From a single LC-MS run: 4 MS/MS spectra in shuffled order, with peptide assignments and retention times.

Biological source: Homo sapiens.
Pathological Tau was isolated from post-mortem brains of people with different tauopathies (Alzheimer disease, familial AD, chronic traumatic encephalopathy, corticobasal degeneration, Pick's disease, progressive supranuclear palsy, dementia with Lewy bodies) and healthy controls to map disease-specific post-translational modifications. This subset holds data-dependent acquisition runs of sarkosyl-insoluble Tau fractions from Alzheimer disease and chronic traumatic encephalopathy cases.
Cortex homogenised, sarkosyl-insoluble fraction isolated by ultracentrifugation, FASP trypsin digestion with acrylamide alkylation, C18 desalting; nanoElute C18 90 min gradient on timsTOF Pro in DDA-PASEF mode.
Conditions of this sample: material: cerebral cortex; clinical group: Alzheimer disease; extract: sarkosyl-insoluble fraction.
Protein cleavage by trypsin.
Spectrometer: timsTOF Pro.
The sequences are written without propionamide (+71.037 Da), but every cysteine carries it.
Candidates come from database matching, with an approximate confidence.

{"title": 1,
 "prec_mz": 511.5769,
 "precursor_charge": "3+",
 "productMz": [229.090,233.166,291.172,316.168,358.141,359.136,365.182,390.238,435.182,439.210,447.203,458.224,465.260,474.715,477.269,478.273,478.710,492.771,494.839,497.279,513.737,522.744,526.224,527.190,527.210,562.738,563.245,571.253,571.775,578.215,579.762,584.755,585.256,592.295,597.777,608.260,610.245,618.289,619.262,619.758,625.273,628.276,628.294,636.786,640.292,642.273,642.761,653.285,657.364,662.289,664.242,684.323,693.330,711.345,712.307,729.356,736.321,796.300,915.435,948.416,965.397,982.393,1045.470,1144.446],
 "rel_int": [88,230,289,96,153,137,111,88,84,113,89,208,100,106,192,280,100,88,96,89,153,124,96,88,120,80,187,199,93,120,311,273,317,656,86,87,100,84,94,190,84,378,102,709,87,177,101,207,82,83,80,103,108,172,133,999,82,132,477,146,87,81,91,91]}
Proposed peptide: FINNEWHDSVSGK, probability 99%
What each peak is: a2 at 233.166 | y7^2 at 365.182 | y4 at 390.238 | y8^2 at 458.224 | y5 at 477.269 | y9-18^2 at 513.737 | y9^2 at 522.744 | b9-18^2 at 563.245 | y10-17^2 at 571.253 | y10^2 at 579.762 | y6 at 592.295 | b5 at 618.289 | y11-17^2 at 628.276 | y11^2 at 636.786 | y12-18^2 at 684.323 | y12^2 at 693.330 | y7-18 at 711.345 | y7 at 729.356 | y8 at 915.435
RT: 35.9 min

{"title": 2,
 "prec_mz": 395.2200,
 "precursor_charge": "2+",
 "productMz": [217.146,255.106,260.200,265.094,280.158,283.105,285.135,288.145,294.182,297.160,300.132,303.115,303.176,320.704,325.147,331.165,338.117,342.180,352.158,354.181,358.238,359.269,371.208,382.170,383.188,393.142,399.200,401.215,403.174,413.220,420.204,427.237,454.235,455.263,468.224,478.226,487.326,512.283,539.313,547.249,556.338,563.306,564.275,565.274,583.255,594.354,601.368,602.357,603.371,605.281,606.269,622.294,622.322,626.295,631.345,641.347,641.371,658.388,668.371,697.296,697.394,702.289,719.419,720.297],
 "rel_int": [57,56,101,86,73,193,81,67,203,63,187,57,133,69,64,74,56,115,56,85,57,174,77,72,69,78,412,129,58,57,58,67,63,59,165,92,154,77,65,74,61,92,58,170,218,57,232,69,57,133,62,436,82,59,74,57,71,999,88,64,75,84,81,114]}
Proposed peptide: MGNQVLK, probability 98%
What each peak is: y2 at 260.200 | int(GNQ) at 300.132 | b3 at 303.115 | int(NQV) at 342.180 | y3 at 359.269 | int(GNQV) at 399.200 | int(NQVL) at 455.263 | y4 at 487.326 | y5 at 601.368 | b6-17 at 626.295 | y6-17 at 641.371 | y6 at 658.388
RT: 10.6 min

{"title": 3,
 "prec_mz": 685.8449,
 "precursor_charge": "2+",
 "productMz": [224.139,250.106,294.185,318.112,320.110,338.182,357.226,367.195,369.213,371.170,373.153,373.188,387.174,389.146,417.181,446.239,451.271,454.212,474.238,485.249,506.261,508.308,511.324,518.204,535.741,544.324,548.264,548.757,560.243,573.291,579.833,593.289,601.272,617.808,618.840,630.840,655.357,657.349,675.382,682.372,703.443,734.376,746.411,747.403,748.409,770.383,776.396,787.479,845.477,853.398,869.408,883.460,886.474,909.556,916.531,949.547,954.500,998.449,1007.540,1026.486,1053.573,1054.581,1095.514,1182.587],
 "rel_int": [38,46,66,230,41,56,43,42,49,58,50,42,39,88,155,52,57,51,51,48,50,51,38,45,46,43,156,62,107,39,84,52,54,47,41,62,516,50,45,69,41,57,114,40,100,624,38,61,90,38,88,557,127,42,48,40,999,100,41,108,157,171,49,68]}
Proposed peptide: ADMVALDGFIYR, probability 99%
What each peak is: b3 at 318.112 | y2 at 338.182 | b4 at 417.181 | y3 at 451.271 | y5 at 655.357 | y6 at 770.383 | y7 at 883.460 | y8 at 954.500 | y9 at 1053.573 | y9 13C at 1054.581
RT: 79.6 min

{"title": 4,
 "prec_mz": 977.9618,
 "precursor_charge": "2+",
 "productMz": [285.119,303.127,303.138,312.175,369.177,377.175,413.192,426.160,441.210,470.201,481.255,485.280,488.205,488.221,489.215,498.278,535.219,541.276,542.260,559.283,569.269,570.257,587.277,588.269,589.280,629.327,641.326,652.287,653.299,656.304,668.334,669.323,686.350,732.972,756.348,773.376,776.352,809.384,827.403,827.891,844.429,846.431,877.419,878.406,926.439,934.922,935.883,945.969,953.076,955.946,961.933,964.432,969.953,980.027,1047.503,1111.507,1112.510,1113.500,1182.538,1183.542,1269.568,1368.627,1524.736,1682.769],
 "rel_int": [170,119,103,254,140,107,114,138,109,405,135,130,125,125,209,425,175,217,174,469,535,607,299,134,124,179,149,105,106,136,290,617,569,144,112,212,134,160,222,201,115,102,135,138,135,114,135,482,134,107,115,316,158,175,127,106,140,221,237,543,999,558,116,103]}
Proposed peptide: SNTQGVVSAFSTM(+15.99)MSVHR, probability 85%; or SNTQGVVSAFSTMM(+15.99)SVHR, probability 15%
What each peak is, assuming the first: b3-18 at 285.119 | b3 at 303.127 | y2 at 312.175 | b5-18 at 470.201 | y4-17 at 481.255 | b5 at 488.205 | y4 at 498.278 | a6 at 559.283 | b6-18 at 569.269 | b6-17 at 570.257 | b6 at 587.277 | y5 at 629.327 | b7-18 at 668.334 | b7-17 at 669.323 | b7 at 686.350 | b8-17 at 756.348 | b8 at 773.376 | y6 at 776.352 | b9-17 at 827.403 | b9 at 844.429 | y7 at 877.419 | y8 at 964.432 | y9-64 at 1047.503 | y9 at 1111.507 | y9 13C at 1112.510 | y10 at 1182.538 | y11 at 1269.568 | y12 at 1368.627 | y14 at 1524.736
RT: 53.1 min